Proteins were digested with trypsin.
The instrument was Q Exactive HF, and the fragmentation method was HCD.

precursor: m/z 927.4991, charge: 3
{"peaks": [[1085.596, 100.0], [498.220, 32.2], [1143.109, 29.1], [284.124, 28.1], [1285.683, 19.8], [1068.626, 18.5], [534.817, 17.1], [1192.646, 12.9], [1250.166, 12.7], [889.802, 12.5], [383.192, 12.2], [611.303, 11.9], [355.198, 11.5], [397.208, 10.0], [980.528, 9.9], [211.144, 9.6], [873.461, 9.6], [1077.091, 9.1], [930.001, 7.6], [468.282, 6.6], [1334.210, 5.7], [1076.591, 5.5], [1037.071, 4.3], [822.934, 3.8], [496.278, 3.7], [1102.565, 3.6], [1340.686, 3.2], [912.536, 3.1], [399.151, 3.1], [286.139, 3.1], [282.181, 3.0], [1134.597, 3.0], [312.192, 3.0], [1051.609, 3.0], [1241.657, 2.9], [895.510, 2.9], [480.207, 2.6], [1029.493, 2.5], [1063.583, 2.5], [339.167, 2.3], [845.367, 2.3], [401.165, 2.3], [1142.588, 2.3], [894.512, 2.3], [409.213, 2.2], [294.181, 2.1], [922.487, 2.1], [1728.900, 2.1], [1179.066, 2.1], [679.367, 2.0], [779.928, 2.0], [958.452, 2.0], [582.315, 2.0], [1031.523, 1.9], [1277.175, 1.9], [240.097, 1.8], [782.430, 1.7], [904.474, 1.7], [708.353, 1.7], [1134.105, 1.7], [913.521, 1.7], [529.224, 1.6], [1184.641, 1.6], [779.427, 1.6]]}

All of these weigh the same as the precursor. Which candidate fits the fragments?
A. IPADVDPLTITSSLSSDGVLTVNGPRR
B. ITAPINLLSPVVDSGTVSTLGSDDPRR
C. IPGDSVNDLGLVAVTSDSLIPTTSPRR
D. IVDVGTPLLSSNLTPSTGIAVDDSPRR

Answer: A, IPADVDPLTITSSLSSDGVLTVNGPRR.

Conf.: near certain, 99%
What each peak is:
b2 211.144
b3 282.181
int. PAD 284.124
int. ADV 286.139
int. PLT-H2O 294.181
int. PLT 312.192
int. PADV 383.192
b4 397.208
int. ADVD 401.165
a5 468.282
b5 496.278
int. PADVD 498.220
y10^2+ 534.817
y5-NH3 582.315
b6 611.303
y13^2+ 679.367
b7 708.353
y15^2+ 779.427
y15^2+ 13C 779.928
y7-NH3 782.430
y16^2+ 822.934
y17^2+ 873.461
y26^3+ 889.802
y8-NH3 895.510
b9-H2O 904.474
y8 912.536
b9 922.487
y18^2+ 930.001
y19^2+ 980.528
y20^2+ 1037.071
y10-NH3 1051.609
y10 1068.626
y21-H2O^2+ 1076.591
y21-NH3^2+ 1077.091
y21^2+ 1085.596
y22-H2O^2+ 1134.105
y22-NH3^2+ 1134.597
y22^2+ 1143.109
y23^2+ 1192.646
y24-NH3^2+ 1241.657
y24^2+ 1250.166
y25-NH3^2+ 1277.175
y25^2+ 1285.683
y26^2+ 1334.210
y13-NH3 1340.686
y17-NH3 1728.900